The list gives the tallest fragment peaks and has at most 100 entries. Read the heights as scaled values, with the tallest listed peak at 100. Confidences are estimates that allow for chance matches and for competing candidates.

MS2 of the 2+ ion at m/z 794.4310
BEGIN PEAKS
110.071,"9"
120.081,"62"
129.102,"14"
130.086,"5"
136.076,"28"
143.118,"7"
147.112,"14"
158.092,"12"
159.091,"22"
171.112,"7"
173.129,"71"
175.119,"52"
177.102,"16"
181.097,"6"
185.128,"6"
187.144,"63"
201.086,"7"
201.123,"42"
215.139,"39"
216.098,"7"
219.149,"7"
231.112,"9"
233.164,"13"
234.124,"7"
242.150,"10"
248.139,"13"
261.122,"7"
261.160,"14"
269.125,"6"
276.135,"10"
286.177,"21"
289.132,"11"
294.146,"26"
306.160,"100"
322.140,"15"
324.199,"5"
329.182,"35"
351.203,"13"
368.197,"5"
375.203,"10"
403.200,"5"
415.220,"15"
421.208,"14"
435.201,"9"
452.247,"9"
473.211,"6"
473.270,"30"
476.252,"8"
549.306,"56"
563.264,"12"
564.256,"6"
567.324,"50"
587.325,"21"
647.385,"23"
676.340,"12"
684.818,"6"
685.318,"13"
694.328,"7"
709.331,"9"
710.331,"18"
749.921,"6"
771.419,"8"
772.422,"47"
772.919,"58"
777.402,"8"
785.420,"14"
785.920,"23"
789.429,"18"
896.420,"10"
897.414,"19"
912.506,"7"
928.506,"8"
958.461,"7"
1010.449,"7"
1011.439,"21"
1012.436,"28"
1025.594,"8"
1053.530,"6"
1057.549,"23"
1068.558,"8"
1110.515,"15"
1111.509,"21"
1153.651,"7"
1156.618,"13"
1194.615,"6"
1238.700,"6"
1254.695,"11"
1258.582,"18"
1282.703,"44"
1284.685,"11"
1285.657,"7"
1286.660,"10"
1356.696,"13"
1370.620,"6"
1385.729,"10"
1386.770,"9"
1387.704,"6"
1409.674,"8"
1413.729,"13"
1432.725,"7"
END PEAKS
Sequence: TLAEVERLLQEMR, 99%
PTMs: none; Elemental formula: C67H118N20O22S; Theoretical neutral mass: 1586.8450 Da; Mass error: +1.5 ppm; Intensity explained: 36%; Backbone bonds with an ion: 10 of 12; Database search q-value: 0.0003; Order taken from the database: T1-L2, V5-E6
Fragment assignments:
- 158.092: y1-NH3
- 175.119: y1
- 187.144: a2
- 215.139: b2
- 286.177: b3
- 289.132: y2-NH3
- 306.160: y2
- 415.220: b4
- 435.201: y3
- 473.270: y7(2+)
- 563.264: y4
- 587.325: y9(2+)
- 676.340: y5
- 771.419: y6-H2O
- 785.420: precursor-H2O(2+)
- 785.920: precursor-NH3(2+)
- 789.429: y6
- 912.506: b8
- 928.506: y7-NH3
- 1025.594: b9
- 1057.549: y8-NH3
- 1153.651: b10
- 1156.618: y9-NH3
- 1282.703: b11
- 1284.685: y10-H2O
- 1285.657: y10-NH3
- 1286.660: y10-NH3 13C
- 1356.696: y11-NH3
- 1413.729: b12
Looks chimeric with: SIQFVDWC[Carbamidomethyl]PTGFK, charge 2, m/z 792.88; its peaks: y1 147.112, b2 201.123, b3 329.182, y3 351.203, y4 452.247, b4 476.252, y5 549.306, y6 709.331

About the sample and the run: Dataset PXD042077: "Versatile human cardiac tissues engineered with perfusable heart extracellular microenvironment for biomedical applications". The sample is from Sus scrofa domesticus. Recorded for this sample: material: decellularized heart extracellular matrix hydrogel. Digestion was done with trypsin. The spectra come from Q Exactive HF, and fragmentation was by HCD.